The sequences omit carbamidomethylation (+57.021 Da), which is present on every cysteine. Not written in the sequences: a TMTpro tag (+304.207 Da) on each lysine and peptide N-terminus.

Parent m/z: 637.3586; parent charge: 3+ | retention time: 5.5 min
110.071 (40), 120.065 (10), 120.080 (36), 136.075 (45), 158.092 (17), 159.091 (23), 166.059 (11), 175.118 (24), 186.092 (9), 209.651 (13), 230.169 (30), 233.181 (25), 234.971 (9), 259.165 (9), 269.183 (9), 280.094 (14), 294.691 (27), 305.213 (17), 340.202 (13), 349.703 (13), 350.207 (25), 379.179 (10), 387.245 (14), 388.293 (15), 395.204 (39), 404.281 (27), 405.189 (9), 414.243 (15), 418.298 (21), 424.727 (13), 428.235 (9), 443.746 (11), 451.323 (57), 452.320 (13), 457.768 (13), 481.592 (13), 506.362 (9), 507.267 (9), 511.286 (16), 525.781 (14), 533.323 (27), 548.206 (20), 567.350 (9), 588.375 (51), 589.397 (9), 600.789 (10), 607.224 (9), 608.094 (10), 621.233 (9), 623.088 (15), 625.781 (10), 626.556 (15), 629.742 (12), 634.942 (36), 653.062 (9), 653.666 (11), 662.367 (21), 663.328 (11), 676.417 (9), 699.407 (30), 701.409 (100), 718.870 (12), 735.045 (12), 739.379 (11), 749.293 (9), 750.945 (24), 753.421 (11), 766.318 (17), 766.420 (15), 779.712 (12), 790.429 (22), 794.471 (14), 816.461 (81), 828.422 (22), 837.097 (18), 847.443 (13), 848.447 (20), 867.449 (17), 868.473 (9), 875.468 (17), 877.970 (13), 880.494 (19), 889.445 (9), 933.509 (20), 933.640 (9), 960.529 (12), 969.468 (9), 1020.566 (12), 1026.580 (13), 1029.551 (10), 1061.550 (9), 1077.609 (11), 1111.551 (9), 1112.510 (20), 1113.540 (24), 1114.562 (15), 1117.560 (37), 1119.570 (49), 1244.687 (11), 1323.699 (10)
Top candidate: LDEQGLSFQHK (0.99)
Modifications: only the fixed ones
Formula: C73[13C]14H138N18[15N]4O25
Calculated monoisotopic mass: 1909.0555 Da
Precursor mass error: -0.8 ppm
Matched intensity: 23%
Bond coverage: 8 of 10
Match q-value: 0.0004
Taxon: Homo sapiens
Explained peaks:
- y1, 451.323
- y2, 588.375
- y2^2, 294.691
- b1, 418.298
- b2, 533.323
- b3, 662.367
- b4, 790.429
- b5, 847.443
- b6, 960.529
- y3-17, 699.407
- y3-17^2, 350.207
- y5-17, 933.509
- b7-18, 1029.551
- imm H, 110.071
- imm F, 120.080
- intact tag, 305.213

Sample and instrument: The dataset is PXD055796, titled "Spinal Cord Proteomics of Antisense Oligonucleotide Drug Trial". Species of origin: Homo sapiens. Recorded for this sample: run type: fraction series; material: spinal cord tissue; extract: high-pH reversed-phase peptide fraction; fraction: 86. Enzymatic digestion was performed using trypsin. Note that the data were acquired on Orbitrap Astral with HCD fragmentation.